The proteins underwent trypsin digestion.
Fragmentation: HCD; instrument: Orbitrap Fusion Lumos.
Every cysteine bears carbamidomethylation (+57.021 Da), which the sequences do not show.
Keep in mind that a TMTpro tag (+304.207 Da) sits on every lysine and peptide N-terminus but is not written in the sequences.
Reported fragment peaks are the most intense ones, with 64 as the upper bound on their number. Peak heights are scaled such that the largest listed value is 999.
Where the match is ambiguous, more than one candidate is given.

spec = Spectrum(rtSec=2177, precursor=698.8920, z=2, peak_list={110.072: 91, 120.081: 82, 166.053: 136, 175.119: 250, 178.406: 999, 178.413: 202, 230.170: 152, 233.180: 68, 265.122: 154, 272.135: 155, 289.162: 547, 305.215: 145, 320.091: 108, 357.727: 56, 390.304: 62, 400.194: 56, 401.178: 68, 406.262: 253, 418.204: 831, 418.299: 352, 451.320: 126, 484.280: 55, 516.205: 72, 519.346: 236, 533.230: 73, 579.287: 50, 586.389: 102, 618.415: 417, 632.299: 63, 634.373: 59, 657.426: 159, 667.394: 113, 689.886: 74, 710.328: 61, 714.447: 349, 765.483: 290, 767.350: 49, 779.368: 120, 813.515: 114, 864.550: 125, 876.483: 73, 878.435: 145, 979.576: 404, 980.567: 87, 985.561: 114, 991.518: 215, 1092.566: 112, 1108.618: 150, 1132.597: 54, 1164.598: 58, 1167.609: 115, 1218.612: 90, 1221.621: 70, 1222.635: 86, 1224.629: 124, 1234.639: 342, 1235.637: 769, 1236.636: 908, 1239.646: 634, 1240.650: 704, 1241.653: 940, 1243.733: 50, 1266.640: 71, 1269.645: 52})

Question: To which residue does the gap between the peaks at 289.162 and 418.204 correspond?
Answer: Taking the difference yields 129.042, in agreement with glutamate (E), residue mass 129.043.

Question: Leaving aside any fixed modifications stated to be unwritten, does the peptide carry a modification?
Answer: No modifications to list.

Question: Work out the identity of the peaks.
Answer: 175.119 y1 +R, 289.162 y2 +N, 418.204 y3 +E, 533.230 y4 +D, 632.299 y5 +V, 779.368 y6 +F, 878.435 y7 +V, 991.518 y8 +I, 406.262 b1 +T, 519.346 b2 +I, 618.415 b3 +V, 765.483 b4 +F, 864.550 b5 +V, 979.576 b6 +D, 1108.618 b7 +E, 272.135 y2-17, 400.194 y3-18, 401.178 y3-17, 516.205 y4-17, 689.886 p-18(2+), 120.081 imm F, 305.215 cleaved tag

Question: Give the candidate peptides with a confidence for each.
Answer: TIVFVDENR
Estimated probability: 0.99
Also possible: none close

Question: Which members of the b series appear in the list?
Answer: b1, b2, b3, b4, b5, b6 and b7.